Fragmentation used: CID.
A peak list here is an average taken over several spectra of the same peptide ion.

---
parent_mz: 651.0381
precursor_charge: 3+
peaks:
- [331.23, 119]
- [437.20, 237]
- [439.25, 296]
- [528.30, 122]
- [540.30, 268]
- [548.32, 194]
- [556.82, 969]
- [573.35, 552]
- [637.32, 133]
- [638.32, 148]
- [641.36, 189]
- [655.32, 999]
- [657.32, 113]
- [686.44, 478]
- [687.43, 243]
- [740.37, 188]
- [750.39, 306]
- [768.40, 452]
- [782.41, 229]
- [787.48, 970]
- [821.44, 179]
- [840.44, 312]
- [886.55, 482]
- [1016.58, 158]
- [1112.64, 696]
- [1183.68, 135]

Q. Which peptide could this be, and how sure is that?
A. VTEPLDIAPEVTLLEALK, probability 99%

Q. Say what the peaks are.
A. y3 at 331.23, y5 at 573.35, y6 at 686.44, y7 at 787.48, y8 at 886.55, y10 at 1112.64, y10(2+) at 556.82, y11 at 1183.68, b5 at 540.30, b6 at 655.32, b7 at 768.40, b6-H2O at 637.32, b7-H2O at 750.39, int(PLDI) at 439.25, y6+i at 687.43

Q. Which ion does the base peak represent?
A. It is b6 at m/z 655.32: the first 6 residues (VTEPLD), charge 1+.

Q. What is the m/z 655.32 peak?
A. You are looking at b6 at m/z 655.32, which corresponds to the first 6 residues (VTEPLD), charge 1+.